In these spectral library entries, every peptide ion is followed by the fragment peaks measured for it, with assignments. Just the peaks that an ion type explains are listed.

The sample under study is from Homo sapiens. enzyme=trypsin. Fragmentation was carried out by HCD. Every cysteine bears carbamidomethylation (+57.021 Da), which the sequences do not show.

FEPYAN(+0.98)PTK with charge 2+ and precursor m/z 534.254
345.212 = 100 y3
791.392 = 91 y7
120.081 = 88 imm F
249.123 = 79 a2
447.187 = 55 int PYAN(+0.98)
694.339 = 38 y6
147.113 = 36 y1
233.128 = 32 int PY-CO
396.200 = 32 y7++
531.277 = 30 y5
129.102 = 27 y1-H2O
136.075 = 26 imm Y
277.118 = 21 b2
261.123 = 18 int PY
130.086 = 18 y1-NH3
460.240 = 12 y4
248.160 = 12 y2
327.202 = 10 y3-H2O
199.107 = 9 int PT
350.134 = 8 int YAN(+0.98)
332.158 = 8 int PYA
171.113 = 7 int PT-CO
Estimated probability: 0.99

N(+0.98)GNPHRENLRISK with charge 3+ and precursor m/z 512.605
625.359 = 100 y10++
506.931 = 33 parent-NH3+++
711.387 = 22 y12++ iso1
417.243 = 19 y10+++
474.263 = 16 y12+++
287.097 = 16 b3
710.891 = 15 y12++
173.055 = 13 b2
616.844 = 13 y10-NH3++
506.603 = 13 parent-H2O+++
576.833 = 12 y9++
682.386 = 10 y11++
455.256 = 8 y11+++
508.306 = 8 y8++
145.060 = 8 a2
616.358 = 6 y10-H2O++
172.072 = 6 int GN
259.105 = 6 a3
568.326 = 5 y9-NH3++
702.381 = 5 y12-NH3++
673.874 = 4 y11-NH3++
129.102 = 4 y1-H2O
147.113 = 4 y1
234.145 = 4 y2
269.090 = 2 b3-H2O
499.795 = 2 y8-NH3++
Estimated probability: 0.98

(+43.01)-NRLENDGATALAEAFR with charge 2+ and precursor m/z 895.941
887.428 = 100 parent-NH3++
1006.530 = 52 y10
785.350 = 34 b6
175.119 = 33 y1
393.226 = 18 y3
768.325 = 12 b6-NH3
1235.596 = 11 y12
534.246 = 9 b10-H2O++
314.157 = 8 b2
305.160 = 8 y2-NH3
886.932 = 7 parent-H2O++
878.459 = 7 y8
1121.557 = 7 y11
706.389 = 6 y6
297.130 = 6 b2-NH3
556.285 = 5 b4
593.301 = 5 y5
158.092 = 3 y1-NH3
1085.493 = 3 b10
1218.578 = 3 y12-NH3
410.211 = 3 b3-NH3
376.199 = 3 y3-NH3
777.425 = 3 y7
576.280 = 3 y5-NH3
1364.636 = 3 y13
1398.685 = 3 b13
539.260 = 2 b4-NH3
522.264 = 2 y4
1477.727 = 2 y14
158.056 = 2 b1
498.728 = 2 b9-H2O++
1068.452 = 2 b10-NH3
Estimated probability: 0.99

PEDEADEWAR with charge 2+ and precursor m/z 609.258
991.405 = 100 y8
199.108 = 71 a2
1120.457 = 68 y9
175.119 = 65 y1
227.102 = 43 b2
747.343 = 42 y6
561.275 = 38 y4
342.128 = 34 b3
876.379 = 33 y7
676.300 = 15 y5
432.232 = 9 y3
246.155 = 7 y2
158.091 = 6 y1-NH3
112.087 = 4 imm R-NH3
Estimated probability: 0.99